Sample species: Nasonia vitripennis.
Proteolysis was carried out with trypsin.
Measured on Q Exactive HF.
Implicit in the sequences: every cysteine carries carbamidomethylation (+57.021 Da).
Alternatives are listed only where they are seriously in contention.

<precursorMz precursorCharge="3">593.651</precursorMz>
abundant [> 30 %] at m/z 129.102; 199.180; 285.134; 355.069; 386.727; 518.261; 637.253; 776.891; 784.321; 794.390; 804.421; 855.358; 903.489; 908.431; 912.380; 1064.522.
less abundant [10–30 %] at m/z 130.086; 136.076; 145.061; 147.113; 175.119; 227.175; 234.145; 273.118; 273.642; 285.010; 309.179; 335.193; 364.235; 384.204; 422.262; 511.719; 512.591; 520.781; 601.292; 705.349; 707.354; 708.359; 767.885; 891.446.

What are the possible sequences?
LLHTLHGVNSDSGLTSK (prob. 0.99)

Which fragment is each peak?
* 129.102 = y1-18
* 130.086 = y1-17
* 147.113 = y1
* 199.180 = a2
* 227.175 = b2
* 234.145 = y2
* 335.193 = y3
* 364.235 = b3
* 386.727 = b7^2+
* 518.261 = y15^3+
* 601.292 = y12^2+
* 707.354 = y7
* 708.359 = y14^2+
* 767.885 = y15-18^2+
* 776.891 = y15^2+
* 794.390 = y8
* 908.431 = y9
* 1064.522 = y11
Apparently also in the isolation window: FHVVNEVTSR (2+), giving y1 175.119, b2 285.134, b3 384.204, y6 705.349, y7 804.421, y8 903.489